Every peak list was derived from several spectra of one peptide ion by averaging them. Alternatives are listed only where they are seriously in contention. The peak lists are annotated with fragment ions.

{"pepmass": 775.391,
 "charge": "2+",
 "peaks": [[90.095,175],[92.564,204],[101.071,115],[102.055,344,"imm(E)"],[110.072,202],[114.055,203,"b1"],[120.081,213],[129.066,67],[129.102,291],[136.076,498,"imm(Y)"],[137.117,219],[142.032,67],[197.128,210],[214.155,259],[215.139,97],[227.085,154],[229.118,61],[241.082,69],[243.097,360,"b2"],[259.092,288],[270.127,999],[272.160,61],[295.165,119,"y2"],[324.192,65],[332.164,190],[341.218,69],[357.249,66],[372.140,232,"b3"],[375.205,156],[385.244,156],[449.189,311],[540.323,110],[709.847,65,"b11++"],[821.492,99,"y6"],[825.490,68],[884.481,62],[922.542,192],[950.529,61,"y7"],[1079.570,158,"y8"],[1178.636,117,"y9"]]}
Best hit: [+42.0106]-AEEVEEERLKYL
Posterior probability: 0.99
Other contenders: none
PTMs: acetylation on the N-terminus; Formula: C68H108N16O25; Stretches of unproven order: E7-K10

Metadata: The sample was taken from Escherichia coli. The fragments were produced by HCD.